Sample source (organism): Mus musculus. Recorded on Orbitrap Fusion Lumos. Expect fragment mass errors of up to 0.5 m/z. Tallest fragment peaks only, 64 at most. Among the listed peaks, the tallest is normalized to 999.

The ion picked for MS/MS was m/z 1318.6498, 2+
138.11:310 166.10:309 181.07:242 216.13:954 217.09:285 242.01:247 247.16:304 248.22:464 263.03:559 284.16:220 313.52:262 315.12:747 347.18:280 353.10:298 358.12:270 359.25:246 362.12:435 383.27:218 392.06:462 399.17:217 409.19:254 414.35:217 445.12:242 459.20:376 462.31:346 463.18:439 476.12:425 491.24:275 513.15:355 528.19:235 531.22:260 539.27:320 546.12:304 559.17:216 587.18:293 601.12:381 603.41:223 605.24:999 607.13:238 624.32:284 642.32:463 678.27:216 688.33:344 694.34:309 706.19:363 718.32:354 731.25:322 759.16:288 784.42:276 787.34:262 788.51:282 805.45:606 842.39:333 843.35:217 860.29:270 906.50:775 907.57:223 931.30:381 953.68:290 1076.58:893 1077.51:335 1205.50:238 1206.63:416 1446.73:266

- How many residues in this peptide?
  The peptide has 24 residues.

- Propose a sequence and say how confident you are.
  #1 SQVM(ox)DEATALQLQEGLTSIEEVTK (almost certain, 99%)

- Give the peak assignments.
  216.13,b2
248.22,y2
315.12,b3
347.18,y3
445.12,b4-NH3
462.31,b4
476.12,y4
559.17,b5-H2O
605.24,y5
678.27,a6
688.33,b6-H2O
706.19,b6
718.32,y6
759.16,b7-H2O
787.34,y7-H2O
805.45,y7
860.29,b8-H2O
906.50,y8
907.57,y8 isotope
931.30,b9-H2O
1076.58,y10
1077.51,y10 isotope
1205.50,y11
1446.73,y13

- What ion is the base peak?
  m/z: 605.24 | Ion: y5 | Description: the last 5 residues (EEVTK), charge 1+

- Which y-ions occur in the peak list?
  y2, y3, y4, y5, y6, y7, y8, y10, y11 and y13.

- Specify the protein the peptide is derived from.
  Plectin (Plec, Q9QXS1), residues 4044 to 4067.